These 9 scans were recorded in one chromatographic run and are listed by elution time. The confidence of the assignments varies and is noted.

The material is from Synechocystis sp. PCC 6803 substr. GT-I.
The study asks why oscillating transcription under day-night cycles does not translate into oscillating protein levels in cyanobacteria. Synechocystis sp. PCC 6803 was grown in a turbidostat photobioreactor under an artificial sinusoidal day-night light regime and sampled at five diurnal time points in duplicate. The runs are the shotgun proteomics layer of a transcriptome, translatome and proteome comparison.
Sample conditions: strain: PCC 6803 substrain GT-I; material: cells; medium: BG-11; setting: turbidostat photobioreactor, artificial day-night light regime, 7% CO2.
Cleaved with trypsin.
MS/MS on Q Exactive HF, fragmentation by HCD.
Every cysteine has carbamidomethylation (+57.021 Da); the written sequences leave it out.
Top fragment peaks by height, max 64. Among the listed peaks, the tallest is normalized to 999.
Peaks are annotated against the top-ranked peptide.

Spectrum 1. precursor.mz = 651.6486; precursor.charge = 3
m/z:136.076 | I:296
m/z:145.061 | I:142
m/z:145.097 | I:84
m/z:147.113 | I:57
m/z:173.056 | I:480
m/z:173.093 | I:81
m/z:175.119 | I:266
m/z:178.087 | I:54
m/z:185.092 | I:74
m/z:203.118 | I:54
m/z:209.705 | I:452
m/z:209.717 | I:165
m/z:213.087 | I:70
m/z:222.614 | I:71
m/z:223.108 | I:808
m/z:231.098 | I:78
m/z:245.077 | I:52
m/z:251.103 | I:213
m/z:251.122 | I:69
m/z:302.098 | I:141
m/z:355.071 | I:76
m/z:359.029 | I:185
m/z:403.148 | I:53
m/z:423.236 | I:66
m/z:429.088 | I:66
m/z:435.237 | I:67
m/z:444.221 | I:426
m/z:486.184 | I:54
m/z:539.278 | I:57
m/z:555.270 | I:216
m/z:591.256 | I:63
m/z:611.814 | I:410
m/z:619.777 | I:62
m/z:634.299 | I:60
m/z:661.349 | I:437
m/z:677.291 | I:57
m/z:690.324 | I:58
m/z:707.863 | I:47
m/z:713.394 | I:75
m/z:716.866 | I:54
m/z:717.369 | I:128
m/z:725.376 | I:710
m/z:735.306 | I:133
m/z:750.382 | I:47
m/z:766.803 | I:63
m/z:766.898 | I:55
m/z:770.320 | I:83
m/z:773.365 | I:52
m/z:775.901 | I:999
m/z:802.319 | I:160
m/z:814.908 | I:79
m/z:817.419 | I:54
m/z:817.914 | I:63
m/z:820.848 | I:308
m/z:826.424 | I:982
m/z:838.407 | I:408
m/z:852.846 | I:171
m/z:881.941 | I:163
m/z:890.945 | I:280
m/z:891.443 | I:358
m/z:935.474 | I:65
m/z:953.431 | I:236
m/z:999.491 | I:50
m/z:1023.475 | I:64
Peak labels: 145.061 [a2]; 173.056 [b2]; 175.119 [y1]; 203.118 [y3-H2O 2+]; 213.087 [int. ET-H2O]; 231.098 [int. ET]; 245.077 [int. DE]; 302.098 [b3]; 403.148 [b4]; 423.236 [y3]; 486.184 [b5-H2O]; 555.270 [y9 2+]; 611.814 [y10 2+]; 661.349 [y11 2+]; 716.866 [y12-NH3 2+]; 725.376 [y12 2+]; 766.898 [y13-H2O 2+]; 775.901 [y13 2+]; 817.419 [y14-H2O 2+]; 817.914 [y14-NH3 2+]; 826.424 [y14 2+]; 838.407 [y7]; 881.941 [y15-H2O 2+]; 890.945 [y15 2+]; 891.443 [y15 2+ iso1]; 953.431 [y8]
Best candidate: GDETTQVLRN[+0.9840]GQTETFR (99%)
Modifications: deamidation on N10; Intensity explained: 57%; Neutral mass: 1951.924 Da

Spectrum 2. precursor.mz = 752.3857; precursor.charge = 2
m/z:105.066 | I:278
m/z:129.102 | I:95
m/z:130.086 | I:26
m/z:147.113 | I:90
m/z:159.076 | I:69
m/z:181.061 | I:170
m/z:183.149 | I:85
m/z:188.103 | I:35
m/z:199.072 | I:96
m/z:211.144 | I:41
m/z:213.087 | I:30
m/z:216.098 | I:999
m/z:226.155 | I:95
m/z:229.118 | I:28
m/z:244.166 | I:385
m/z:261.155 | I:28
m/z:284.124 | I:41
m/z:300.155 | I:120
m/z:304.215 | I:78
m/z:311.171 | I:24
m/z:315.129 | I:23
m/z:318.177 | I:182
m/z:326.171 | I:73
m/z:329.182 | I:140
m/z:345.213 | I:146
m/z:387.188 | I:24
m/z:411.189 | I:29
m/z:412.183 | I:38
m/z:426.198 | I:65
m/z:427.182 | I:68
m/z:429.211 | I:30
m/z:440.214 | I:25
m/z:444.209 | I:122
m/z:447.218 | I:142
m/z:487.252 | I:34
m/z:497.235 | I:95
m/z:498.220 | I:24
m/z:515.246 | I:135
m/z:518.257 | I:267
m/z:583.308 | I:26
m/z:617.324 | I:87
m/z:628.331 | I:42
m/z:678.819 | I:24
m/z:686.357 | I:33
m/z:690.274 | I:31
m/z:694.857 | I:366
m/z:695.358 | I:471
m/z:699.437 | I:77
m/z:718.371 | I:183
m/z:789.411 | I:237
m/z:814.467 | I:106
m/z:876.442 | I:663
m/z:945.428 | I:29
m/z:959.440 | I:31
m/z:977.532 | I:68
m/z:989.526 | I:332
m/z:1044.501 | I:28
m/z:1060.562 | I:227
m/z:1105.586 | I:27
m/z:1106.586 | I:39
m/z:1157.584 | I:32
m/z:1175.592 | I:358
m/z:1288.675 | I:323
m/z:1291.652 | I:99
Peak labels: 129.102 [y1-H2O]; 130.086 [y1-NH3]; 147.113 [y1]; 159.076 [int. SA]; 188.103 [a2]; 199.072 [b2-NH3]; 216.098 [b2]; 229.118 [int. LD]; 261.155 [y2]; 300.155 [int. LDA]; 311.171 [b3-H2O]; 318.177 [y3]; 329.182 [b3]; 387.188 [int. DALS]; 426.198 [b4-H2O]; 427.182 [b4-NH3]; 429.211 [y4-H2O]; 444.209 [b4]; 447.218 [y4]; 487.252 [a5]; 497.235 [b5-H2O]; 498.220 [b5-NH3]; 515.246 [b5]; 518.257 [y5]; 617.324 [y6]; 628.331 [b6]; 718.371 [y7]; 789.411 [y8]; 876.442 [y9]; 989.526 [y10]; 1060.562 [y11]; 1157.584 [y12-H2O]; 1175.592 [y12]; 1288.675 [y13]
Best candidate: SQLDALSATVAEGNK (99%)
Modifications: none; Intensity explained: 64%; Neutral mass: 1502.757 Da; Specificity: one end was not made by the enzyme

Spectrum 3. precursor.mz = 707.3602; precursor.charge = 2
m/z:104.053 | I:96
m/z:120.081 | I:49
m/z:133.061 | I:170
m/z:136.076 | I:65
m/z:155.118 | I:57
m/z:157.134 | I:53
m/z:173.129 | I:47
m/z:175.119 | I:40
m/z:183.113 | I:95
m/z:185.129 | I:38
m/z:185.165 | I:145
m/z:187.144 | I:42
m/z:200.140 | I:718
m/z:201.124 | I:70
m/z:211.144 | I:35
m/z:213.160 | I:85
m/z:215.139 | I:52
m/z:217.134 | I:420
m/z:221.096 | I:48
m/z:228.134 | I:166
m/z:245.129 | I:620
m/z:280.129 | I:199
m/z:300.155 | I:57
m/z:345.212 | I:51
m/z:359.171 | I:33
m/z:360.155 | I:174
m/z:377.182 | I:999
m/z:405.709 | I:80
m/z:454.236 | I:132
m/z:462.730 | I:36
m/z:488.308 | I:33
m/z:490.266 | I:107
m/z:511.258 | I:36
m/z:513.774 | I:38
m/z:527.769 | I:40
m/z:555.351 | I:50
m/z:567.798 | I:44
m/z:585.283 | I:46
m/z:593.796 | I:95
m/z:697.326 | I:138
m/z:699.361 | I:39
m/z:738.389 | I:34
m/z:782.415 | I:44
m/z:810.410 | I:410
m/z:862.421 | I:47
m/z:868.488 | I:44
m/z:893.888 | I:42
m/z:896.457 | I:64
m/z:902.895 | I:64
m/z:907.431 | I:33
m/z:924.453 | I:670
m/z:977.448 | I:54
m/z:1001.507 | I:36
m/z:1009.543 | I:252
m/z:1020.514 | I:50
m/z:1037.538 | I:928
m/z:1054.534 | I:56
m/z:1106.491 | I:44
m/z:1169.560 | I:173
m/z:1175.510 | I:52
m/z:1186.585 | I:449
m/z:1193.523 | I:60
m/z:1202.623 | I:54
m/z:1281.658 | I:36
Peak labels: 120.081 [imm. F]; 133.061 [y1]; 200.140 [a2]; 211.144 [int. LP]; 217.134 [int. PF-CO]; 228.134 [b2]; 245.129 [int. PF]; 280.129 [y2]; 300.155 [int. GEL]; 359.171 [y3-H2O]; 360.155 [y3-NH3]; 377.182 [y3]; 462.730 [b9 2+]; 490.266 [y4]; 511.258 [int. PGREA]; 567.798 [b11 2+]; 585.283 [y11-NH3 2+]; 593.796 [y11 2+]; 738.389 [b7]; 896.457 [a9]; 907.431 [b9-NH3]; 924.453 [b9]; 1009.543 [a10]; 1020.514 [b10-NH3]; 1037.538 [b10]; 1169.560 [y11-NH3]; 1186.585 [y11]; 1281.658 [b12]
Best candidate: NLPGREAGELPFN (99%)
Modifications: none; Intensity explained: 72%; Neutral mass: 1412.706 Da; Specificity: one end was not made by the enzyme

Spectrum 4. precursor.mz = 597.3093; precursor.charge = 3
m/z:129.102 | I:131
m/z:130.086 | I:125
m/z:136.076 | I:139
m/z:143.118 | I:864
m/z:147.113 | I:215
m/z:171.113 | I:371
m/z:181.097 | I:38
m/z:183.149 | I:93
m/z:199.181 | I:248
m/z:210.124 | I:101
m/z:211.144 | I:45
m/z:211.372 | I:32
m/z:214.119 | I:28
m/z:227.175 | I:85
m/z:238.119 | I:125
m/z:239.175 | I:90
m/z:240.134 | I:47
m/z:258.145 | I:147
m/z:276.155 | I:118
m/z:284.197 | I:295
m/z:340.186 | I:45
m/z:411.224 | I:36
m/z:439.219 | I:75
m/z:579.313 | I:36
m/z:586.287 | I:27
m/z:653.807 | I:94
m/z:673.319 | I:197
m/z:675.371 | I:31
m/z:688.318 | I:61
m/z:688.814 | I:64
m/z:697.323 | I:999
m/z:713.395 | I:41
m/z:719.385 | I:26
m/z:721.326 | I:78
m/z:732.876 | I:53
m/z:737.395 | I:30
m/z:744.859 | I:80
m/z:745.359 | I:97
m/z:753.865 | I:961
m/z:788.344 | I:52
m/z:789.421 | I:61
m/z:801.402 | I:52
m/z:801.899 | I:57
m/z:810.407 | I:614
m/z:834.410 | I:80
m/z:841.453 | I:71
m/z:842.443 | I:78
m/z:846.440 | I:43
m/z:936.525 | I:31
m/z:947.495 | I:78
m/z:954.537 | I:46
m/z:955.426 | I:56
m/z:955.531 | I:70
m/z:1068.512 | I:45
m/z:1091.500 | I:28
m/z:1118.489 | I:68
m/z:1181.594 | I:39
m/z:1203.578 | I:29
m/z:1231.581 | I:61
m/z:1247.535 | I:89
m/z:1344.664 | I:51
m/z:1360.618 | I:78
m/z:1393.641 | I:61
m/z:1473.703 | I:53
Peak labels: 129.102 [y1-H2O]; 130.086 [y1-NH3]; 136.076 [imm. Y]; 143.118 [a2]; 147.113 [y1]; 171.113 [b2]; 199.181 [int. LL-CO]; 227.175 [int. LL]; 258.145 [y2-H2O]; 276.155 [y2]; 284.197 [b3]; 439.219 [y3]; 586.287 [y4]; 653.807 [y10 2+]; 673.319 [y5]; 688.318 [y11-H2O 2+]; 688.814 [y11-NH3 2+]; 697.323 [y11 2+]; 744.859 [y12-H2O 2+]; 745.359 [y12-NH3 2+]; 753.865 [y12 2+]; 788.344 [y6]; 801.402 [y13-H2O 2+]; 801.899 [y13-NH3 2+]; 810.407 [y13 2+]; 1393.641 [y11]
Best candidate: GLLLSNTFRN[+0.9840]SFYEK (95%)
Modifications: deamidation on N10; Intensity explained: 75%; Neutral mass: 1788.906 Da

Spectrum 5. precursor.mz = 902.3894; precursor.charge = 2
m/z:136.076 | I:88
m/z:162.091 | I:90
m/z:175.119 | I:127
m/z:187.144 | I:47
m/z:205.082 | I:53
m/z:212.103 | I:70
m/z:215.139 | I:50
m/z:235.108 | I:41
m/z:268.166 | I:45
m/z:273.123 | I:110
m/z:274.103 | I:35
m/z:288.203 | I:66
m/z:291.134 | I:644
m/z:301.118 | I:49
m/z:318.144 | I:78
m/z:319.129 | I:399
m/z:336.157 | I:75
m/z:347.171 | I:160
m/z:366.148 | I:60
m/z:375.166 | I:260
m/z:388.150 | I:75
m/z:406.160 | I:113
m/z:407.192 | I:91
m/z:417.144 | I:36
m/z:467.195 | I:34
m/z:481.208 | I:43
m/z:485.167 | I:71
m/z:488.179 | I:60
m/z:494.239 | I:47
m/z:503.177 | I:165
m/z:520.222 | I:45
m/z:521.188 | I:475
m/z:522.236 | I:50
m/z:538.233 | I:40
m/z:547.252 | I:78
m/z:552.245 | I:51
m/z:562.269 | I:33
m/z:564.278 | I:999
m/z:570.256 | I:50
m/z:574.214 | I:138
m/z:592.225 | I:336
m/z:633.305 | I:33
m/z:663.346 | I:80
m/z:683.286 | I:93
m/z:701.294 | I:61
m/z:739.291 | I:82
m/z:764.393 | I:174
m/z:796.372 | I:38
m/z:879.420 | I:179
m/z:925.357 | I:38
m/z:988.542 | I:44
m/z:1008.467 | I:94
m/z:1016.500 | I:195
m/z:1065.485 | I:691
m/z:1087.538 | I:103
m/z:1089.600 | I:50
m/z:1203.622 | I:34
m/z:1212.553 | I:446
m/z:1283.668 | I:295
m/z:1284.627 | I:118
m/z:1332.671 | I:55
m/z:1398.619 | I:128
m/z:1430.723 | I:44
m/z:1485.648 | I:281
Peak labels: 136.076 [imm. Y]; 175.119 [y1]; 274.103 [int. SDA]; 291.134 [a2]; 301.118 [b2-H2O]; 319.129 [b2]; 388.150 [b3-H2O]; 406.160 [b3]; 503.177 [b4-H2O]; 521.188 [b4]; 547.252 [y4-NH3]; 564.278 [y4]; 574.214 [b5-H2O]; 592.225 [b5]; 663.346 [y5]; 739.291 [b6]; 764.393 [y6]; 879.420 [y7]; 925.357 [b8]; 1008.467 [y8]; 1065.485 [y9]; 1212.553 [y10]; 1398.619 [y12]; 1485.648 [y13]
Best candidate: [+26.0157]-EYSDAFGEDTVPYER (85%)
Modifications: an acetaldehyde adduct on the N-terminus; Intensity explained: 66%; Neutral mass: 1802.764 Da

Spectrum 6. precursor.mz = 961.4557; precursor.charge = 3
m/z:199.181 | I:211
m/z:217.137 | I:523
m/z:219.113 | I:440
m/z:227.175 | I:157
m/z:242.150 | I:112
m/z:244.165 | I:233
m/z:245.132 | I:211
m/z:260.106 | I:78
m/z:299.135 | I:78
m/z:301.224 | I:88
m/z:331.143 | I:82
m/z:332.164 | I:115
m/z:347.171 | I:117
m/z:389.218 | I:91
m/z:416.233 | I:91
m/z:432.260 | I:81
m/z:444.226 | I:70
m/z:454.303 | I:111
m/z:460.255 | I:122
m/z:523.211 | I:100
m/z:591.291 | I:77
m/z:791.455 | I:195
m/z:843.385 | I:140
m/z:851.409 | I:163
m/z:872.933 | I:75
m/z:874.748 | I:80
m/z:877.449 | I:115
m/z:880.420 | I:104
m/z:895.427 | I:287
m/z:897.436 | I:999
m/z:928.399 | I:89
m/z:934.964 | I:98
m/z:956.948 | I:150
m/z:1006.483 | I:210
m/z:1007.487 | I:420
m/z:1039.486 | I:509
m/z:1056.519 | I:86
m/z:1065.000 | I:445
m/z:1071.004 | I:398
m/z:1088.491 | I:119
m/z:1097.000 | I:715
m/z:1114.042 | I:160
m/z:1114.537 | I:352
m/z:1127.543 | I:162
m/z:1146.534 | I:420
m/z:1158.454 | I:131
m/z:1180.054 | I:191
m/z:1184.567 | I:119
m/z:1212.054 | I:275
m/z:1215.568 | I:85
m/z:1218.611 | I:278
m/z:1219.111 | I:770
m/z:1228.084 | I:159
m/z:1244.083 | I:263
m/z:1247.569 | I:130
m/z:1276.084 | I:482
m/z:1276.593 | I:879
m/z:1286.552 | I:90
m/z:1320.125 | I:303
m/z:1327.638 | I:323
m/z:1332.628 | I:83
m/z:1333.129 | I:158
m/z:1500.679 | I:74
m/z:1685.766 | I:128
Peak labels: 219.113 [b2]; 242.150 [int. IGA]; 260.106 [int. GAM]; 389.218 [b4]; 432.260 [a5]; 460.255 [b5]; 591.291 [b6]; 791.455 [y6]; 872.933 [y14 2+]; 1007.487 [y17-CH4SO 2+]; 1039.486 [y17 2+]; 1065.000 [y18-CH4SO 2+]; 1088.491 [y18-NH3 2+]; 1097.000 [y18 2+]; 1114.537 [y19-CH4SO 2+]; 1146.534 [y19 2+]; 1180.054 [y20-CH4SO 2+]; 1212.054 [y20 2+]; 1215.568 [y21-CH4SO 2+]; 1244.083 [y22-CH4SO 2+]; 1247.569 [y21 2+]; 1276.084 [y22 2+]; 1276.593 [y22 2+ iso1]; 1332.628 [y23 2+]; 1333.129 [y23 2+ iso1]
Best candidate: AFIGAMVN[+0.9840]GM[+15.9949]EYLQTFGEDTVPYRR (90%)
Modifications: deamidation on N8 and oxidation on M10; Intensity explained: 47%; Neutral mass: 2881.345 Da

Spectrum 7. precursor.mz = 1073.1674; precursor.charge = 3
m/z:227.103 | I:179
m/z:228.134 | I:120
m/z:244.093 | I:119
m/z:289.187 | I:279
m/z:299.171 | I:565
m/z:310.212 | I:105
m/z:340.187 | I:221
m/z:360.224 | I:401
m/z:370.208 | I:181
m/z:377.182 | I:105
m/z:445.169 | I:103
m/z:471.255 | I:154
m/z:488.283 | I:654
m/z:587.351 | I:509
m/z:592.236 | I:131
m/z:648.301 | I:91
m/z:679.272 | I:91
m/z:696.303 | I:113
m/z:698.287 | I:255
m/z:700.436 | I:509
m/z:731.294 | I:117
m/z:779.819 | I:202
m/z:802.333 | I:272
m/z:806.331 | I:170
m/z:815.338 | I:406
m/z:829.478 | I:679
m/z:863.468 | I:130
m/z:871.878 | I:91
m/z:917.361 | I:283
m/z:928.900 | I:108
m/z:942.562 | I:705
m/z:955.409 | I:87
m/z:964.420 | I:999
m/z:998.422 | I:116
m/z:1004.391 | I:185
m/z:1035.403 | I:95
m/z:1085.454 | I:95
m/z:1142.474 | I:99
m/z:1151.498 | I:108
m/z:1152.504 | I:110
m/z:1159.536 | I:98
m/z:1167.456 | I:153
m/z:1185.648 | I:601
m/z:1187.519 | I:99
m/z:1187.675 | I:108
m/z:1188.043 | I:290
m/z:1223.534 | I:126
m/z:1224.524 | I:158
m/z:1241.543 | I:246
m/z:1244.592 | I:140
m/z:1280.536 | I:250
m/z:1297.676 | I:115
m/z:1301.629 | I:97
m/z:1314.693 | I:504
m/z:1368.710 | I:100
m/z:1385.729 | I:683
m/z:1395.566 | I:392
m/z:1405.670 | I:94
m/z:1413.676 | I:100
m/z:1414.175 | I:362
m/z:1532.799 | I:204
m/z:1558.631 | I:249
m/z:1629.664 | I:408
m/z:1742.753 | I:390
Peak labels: 228.134 [int. VQ]; 244.093 [int. EN]; 289.187 [y3]; 299.171 [int. VQA]; 360.224 [y4]; 370.208 [int. VQAA]; 377.182 [b3]; 445.169 [int. NTN[+0.9840]N]; 471.255 [y5-NH3]; 488.283 [y5]; 587.351 [y6]; 679.272 [b6-NH3]; 696.303 [b6]; 700.436 [y7]; 829.478 [y8]; 942.562 [y9]; 998.422 [b10]; 1085.454 [b11]; 1142.474 [b12]; 1185.648 [y11]; 1223.534 [b13-H2O]; 1224.524 [b13-NH3]; 1241.543 [b13]; 1297.676 [y12-NH3]; 1314.693 [y12]; 1368.710 [y13-NH3]; 1385.729 [y13]; 1532.799 [y14]
Best candidate: VNYN[+0.9840]GFSGSASGVNTN[+0.9840]NFAENELELVQAAAK (35%); or VNYN[+0.9840]GFSGSASGVNTNN[+0.9840]FAENELELVQAAAK (30%); or VNYN[+0.9840]GFSGSASGVN[+0.9840]TNNFAENELELVQAAAK (25%)
The peaks do not settle the modification site.
Neutral mass: 3216.480 Da

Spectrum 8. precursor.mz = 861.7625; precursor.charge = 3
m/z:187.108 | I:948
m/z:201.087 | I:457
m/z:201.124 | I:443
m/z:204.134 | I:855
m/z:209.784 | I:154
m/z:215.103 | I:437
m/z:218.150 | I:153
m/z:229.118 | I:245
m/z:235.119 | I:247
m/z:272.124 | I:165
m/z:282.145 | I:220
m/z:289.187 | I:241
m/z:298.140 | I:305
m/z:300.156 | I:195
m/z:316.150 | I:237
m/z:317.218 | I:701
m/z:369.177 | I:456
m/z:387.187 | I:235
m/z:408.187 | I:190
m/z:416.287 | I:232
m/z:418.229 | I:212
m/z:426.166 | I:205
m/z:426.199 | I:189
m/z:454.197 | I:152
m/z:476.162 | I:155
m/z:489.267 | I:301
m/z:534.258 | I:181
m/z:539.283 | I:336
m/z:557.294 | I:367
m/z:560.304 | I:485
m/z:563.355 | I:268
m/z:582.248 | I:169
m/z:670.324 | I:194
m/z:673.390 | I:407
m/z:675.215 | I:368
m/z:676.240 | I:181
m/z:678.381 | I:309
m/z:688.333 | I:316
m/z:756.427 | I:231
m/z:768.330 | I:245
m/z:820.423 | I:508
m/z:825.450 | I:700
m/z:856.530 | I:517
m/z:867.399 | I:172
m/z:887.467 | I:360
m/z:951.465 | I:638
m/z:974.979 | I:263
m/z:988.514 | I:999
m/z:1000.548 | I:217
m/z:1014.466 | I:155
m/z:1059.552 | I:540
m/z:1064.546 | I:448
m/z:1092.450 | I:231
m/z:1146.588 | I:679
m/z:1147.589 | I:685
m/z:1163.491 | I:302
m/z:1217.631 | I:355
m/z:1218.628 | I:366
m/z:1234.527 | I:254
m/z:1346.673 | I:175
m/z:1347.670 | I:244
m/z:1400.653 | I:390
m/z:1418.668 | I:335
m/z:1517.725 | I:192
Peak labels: 187.108 [a2]; 201.124 [y2-NH3]; 215.103 [b2]; 218.150 [y2]; 272.124 [int. AAE]; 289.187 [y3]; 298.140 [b3-H2O]; 316.150 [b3]; 369.177 [b4-H2O]; 387.187 [b4]; 418.229 [y4]; 489.267 [y5]; 534.258 [b5]; 560.304 [y6]; 673.390 [y7]; 756.427 [y8-CH4SO]; 820.423 [y8]; 887.467 [y9-CH4SO]; 951.465 [y9]; 974.979 [y18 2+]; 1000.548 [y10-CH4SO]; 1064.546 [y10]; 1146.588 [y11-NH3]; 1147.589 [y11-NH3 iso1]; 1400.653 [b13-H2O]; 1418.668 [b13]; 1517.725 [b14]
Best candidate: DVTAFVPHTYDATVLMM[+15.9949]LAAEAAK via the M+2 peak (95%)
Modifications: oxidation on M17; Intensity explained: 46%; Neutral mass: 2582.266 Da (M+2 peak)

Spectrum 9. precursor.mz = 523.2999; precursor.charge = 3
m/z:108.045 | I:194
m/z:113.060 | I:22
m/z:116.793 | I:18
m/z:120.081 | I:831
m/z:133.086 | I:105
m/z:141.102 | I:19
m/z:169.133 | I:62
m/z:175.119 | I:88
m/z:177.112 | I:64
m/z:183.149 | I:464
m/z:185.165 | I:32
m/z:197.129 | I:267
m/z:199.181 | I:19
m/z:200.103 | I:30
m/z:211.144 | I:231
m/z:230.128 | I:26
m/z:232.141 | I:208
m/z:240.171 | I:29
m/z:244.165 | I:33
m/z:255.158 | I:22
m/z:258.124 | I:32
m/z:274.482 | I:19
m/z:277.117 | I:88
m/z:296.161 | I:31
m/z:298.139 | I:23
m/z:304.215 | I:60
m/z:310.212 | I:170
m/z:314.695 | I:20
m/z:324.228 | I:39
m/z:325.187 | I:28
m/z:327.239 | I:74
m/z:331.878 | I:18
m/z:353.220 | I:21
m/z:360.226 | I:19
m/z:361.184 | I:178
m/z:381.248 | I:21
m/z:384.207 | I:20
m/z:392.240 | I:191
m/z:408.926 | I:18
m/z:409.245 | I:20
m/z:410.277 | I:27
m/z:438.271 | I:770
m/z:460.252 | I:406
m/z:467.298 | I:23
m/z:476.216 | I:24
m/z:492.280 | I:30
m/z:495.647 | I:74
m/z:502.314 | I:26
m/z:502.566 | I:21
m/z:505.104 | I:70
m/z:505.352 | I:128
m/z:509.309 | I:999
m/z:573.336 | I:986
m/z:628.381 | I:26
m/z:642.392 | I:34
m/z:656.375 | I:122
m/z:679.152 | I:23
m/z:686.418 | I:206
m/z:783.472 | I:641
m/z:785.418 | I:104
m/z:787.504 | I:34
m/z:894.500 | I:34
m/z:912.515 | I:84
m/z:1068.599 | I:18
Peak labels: 120.081 [imm. F]; 169.133 [a2]; 175.119 [y1]; 183.149 [int. PI-CO]; 197.129 [b2]; 200.103 [int. QA]; 211.144 [int. PI]; 232.141 [y2]; 277.117 [int. FE]; 310.212 [b3]; 324.228 [int. PIL]; 361.184 [y3]; 392.240 [y7 2+]; 410.277 [a4]; 438.271 [b4]; 460.252 [y4]; 476.216 [int. QAFE]; 492.280 [b5-NH3]; 509.309 [b5]; 573.336 [y5]; 628.381 [a6]; 656.375 [b6]; 686.418 [y6]; 783.472 [y7]; 785.418 [b7]; 894.500 [y8-H2O]; 912.515 [y8]
Best candidate: [+26.0157]-LGIQAFEPILVEGR (90%)
Modifications: an acetaldehyde adduct on the N-terminus; Intensity explained: 83%; Neutral mass: 1566.878 Da